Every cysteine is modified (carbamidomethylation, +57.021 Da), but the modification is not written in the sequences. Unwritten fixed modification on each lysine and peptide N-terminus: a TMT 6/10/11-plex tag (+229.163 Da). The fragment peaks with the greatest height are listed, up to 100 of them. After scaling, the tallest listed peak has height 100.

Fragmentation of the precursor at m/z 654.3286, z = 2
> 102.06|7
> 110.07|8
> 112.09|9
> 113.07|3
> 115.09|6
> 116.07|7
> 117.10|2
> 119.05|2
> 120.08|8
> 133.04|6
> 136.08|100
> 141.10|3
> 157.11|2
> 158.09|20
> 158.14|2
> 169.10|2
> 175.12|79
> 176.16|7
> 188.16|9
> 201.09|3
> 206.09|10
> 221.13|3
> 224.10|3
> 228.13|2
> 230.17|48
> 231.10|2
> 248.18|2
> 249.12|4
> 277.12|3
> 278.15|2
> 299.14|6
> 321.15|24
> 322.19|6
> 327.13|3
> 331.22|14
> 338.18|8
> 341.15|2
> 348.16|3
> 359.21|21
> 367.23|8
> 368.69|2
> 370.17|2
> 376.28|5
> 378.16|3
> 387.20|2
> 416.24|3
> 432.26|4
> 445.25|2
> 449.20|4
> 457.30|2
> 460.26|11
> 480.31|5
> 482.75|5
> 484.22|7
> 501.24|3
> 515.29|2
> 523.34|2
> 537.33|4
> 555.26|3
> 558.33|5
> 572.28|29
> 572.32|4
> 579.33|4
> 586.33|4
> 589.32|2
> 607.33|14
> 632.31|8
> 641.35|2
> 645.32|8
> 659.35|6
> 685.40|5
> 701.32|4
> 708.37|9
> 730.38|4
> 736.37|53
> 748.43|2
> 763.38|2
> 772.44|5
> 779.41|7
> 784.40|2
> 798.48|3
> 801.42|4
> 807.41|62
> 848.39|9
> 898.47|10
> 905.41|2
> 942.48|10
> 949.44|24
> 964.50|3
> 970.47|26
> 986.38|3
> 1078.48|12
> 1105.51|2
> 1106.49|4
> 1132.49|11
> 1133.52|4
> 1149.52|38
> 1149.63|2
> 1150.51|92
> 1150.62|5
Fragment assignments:
mz,ion
175.12,y1 +R
338.18,y2 +Y
501.24,y3 +Y
572.28,y4 +A
701.32,y5 +E
848.39,y6 +F
949.44,y7 +T
359.21,b1 +E
460.26,b2 +T
607.33,b3 +F
736.37,b4 +E
807.41,b5 +A
970.47,b6 +Y
157.11,y1-H2O
158.09,y1-NH3
321.15,y2-NH3
484.22,y3-NH3
555.26,y4-NH3
589.32,b3-H2O
331.22,a1
432.26,a2
579.33,a3
708.37,a4
779.41,a5
942.48,a6
645.32,prec-H2O++
201.09,EA internal
221.13,TF-CO internal
249.12,TF internal
277.12,FE internal
299.14,YY-CO internal
327.13,YY internal
348.16,FEA internal
378.16,TFE internal
449.20,TFEA internal
102.06,E immonium
112.09,R-NH3 immonium
120.08,F immonium
136.08,Y immonium
230.17,intact tag
Proposed peptides:
* ETFEAYYR - 99%
Backbone bonds with an ion: 7 of 7 | Protein match: Exocyst complex subunit EXOC6/Sec15 C-terminal domain-containing protein (NEMVEDRAFT_v1g27328, A7S8C9) | Residues: 4-11 | Measured neutral mass: 1306.643 Da | Order not fixed by the main ion series: none

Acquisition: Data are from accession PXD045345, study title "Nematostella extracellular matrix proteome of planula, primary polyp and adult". The analysed material came from Nematostella vectensis. Conditions of this sample: material: decellularized mesoglea (extracellular matrix). Proteins were subjected to digestion with trypsin. Analysis was carried out on Q Exactive.